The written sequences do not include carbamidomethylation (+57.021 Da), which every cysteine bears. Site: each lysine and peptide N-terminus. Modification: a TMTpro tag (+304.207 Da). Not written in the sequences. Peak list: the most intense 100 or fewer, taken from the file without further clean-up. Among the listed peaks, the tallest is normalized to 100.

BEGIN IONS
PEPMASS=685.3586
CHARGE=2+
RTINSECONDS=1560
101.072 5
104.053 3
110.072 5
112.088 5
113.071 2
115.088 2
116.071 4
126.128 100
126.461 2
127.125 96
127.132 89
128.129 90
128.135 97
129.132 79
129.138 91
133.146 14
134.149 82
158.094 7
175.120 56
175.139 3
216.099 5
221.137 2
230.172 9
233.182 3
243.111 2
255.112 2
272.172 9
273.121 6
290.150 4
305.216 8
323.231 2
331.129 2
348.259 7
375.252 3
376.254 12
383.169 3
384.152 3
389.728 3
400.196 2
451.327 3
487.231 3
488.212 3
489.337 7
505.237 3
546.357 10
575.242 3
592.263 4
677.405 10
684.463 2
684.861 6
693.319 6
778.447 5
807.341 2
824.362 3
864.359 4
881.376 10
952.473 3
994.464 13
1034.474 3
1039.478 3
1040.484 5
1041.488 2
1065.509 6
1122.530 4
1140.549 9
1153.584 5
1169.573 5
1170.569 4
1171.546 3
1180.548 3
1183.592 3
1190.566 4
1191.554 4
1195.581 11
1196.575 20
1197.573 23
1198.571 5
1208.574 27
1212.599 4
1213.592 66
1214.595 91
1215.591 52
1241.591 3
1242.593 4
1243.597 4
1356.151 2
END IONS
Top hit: ALGMTSSQDR
How sure: 99%
Close rivals: none close
PTMs: only the fixed ones
Formula: C49[13C]7H97N15[15N]2O20S
Monoisotopic mass: 1368.6992 Da
Mass error: +2.5 ppm
Share of listed intensity explained: 68%
Bonds covered: 8 of 9
Source protein: Neurabin-1 (Ppp1r9a, H3BJD6)
Order not shown by the fragments: S7-Q8
Assignments: y1 (175.120), y2 (290.150), y4 (505.237), y5 (592.263), y6 (693.319), y7 (824.362), y8 (881.376), y9 (994.464), b1 (376.254), b2 (489.337), b3 (546.357), b4 (677.405), b5 (778.447), b9 (1195.581), y1-NH3 (158.094), y2-NH3 (273.121), y3-H2O (400.196), y4-H2O (487.231), y4-NH3 (488.212), y5-NH3 (575.242), y7-NH3 (807.341), y8-NH3 (864.359), a1 (348.259), immonium Q (101.072), immonium M (104.053), immonium R-NH3 (112.088), cleaved tag (305.216), reporter (126.128), reporter (127.125), reporter (127.132), reporter (128.129), reporter (128.135), reporter (129.132), reporter (129.138), reporter (133.146), reporter (134.149)

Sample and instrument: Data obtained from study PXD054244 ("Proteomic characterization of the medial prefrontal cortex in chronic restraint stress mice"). Taxon: Mus musculus. Sample details: material: medial prefrontal cortex. Digestion: trypsin. MS instrument: Orbitrap Fusion Lumos.